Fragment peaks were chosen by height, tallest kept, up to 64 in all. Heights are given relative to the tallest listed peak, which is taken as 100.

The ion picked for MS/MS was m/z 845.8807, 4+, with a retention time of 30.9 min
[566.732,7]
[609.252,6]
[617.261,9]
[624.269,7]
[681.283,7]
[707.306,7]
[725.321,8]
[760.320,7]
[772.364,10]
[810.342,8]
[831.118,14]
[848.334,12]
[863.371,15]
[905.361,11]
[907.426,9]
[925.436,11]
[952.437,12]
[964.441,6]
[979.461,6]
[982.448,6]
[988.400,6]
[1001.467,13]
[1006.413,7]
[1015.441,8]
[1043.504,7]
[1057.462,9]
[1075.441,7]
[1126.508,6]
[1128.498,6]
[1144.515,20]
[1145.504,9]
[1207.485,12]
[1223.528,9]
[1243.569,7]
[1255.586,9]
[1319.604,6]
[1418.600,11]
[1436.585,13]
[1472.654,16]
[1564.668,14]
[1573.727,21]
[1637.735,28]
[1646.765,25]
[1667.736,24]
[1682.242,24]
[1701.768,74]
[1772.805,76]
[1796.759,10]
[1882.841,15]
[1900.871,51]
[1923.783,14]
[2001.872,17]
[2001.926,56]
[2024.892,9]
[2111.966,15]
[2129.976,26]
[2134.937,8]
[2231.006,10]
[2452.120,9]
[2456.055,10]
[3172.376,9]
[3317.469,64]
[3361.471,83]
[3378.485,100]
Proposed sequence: unassigned
Neutral mass: 3379.494 Da

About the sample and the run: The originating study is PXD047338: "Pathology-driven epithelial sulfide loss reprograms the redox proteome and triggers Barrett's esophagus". The sample was taken from Homo sapiens. Recorded for this sample: material: esophageal biopsy. Proteins were proteolysed with trypsin. Recorded on timsTOF Pro 2.